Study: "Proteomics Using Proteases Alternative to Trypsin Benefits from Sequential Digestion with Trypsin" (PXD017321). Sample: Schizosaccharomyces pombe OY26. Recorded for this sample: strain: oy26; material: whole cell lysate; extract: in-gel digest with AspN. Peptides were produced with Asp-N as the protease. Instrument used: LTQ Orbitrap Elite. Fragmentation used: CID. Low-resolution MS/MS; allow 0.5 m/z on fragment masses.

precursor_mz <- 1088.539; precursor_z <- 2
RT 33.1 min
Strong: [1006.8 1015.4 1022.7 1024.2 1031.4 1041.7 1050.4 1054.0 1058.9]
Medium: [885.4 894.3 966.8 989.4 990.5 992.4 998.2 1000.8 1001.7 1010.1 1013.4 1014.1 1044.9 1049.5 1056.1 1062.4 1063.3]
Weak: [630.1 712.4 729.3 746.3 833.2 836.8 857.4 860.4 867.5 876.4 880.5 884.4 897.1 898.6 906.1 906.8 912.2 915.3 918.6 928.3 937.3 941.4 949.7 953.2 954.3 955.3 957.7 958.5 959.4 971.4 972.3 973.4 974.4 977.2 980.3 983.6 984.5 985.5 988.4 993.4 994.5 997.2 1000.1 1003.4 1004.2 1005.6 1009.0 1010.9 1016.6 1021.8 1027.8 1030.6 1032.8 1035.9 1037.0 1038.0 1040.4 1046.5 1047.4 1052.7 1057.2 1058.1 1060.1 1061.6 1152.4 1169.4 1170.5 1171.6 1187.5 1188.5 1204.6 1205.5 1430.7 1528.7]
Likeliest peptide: DRMMNGKPKESRNQRSIE
Confidence in the match: confident
Mods: none | Chemical formula: C86H150N32O30S2 | Calculated monoisotopic mass: 2175.0637 Da | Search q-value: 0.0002 | Protein: Plasma membrane ATPase 1 (pma1, P09627) | Location: 884-901 | Organism: Schizosaccharomyces pombe | Neutral mass: 2175.063 Da | Residues whose order the peaks leave open: R2-E10, S11-R12, N13-I17
Fragment ions: {"y6": 746.3, "y7-NH3": 885.4, "y8": 989.4, "y8 iso1": 990.5, "b17²⁺": 1015.4, "y17²⁺": 1031.4, "b9-H2O": 1040.4, "b10": 1187.5, "b10 iso1": 1188.5, "b12": 1430.7}